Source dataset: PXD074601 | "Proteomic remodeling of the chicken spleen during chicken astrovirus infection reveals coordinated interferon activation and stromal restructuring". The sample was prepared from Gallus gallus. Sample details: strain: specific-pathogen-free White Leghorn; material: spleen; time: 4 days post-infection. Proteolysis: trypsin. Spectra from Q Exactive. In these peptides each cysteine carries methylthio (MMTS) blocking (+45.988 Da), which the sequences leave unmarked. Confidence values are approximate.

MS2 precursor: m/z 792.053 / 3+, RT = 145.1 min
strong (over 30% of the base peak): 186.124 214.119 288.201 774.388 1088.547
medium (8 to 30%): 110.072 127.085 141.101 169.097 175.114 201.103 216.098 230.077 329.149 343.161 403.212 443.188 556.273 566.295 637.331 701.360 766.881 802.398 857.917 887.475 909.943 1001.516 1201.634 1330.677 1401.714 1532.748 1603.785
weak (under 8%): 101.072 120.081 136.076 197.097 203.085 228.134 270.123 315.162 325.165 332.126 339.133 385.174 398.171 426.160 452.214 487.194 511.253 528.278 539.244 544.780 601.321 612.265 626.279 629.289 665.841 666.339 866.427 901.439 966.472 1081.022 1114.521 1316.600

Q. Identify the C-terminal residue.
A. Arginine, i.e. R.

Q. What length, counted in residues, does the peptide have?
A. 21 residues in total.

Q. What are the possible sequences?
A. NVDNLSQAMAELSNLHAYN[+0.9840]LR
ID confidence: near certain

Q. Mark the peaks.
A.
288.201	y2+
566.295	y4+
637.331	y5+
774.388	y6+
887.475	y7+
1001.516	y8+
1088.547	y9+
544.780	y9++
1201.634	y10+
601.321	y10++
1330.677	y11+
665.841	y11++
1401.714	y12+
701.360	y12++
1532.748	y13+
766.881	y13++
1603.785	y14+
802.398	y14++
866.427	y15++
909.943	y16++
1081.022	y19++
214.119	b2+
329.149	b3+
443.188	b4+
556.273	b5+
857.917	y15-NH3++
901.439	y16-NH3++
426.160	b4-NH3+
539.244	b5-NH3+
626.279	b6-NH3+
186.124	a2+
528.278	a5+
203.085	internal-AM
216.098	internal-SQ
228.134	internal-NL
230.077	internal-DN
332.126	internal-MAE
343.161	internal-DNL
487.194	internal-HAYN[+0.9840]
101.072	imm. Q
110.072	imm. H
136.076	imm. Y
666.339	y11++ isotope

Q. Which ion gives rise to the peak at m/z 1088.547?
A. m/z 1088.547 is y9+: the last 9 residues (SNLHAYNLR), charge 1+.

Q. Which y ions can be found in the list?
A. y2, y4, y5, y6, y7, y8, y9, y10, y11, y12, y13, y14, y15, y16 and y19.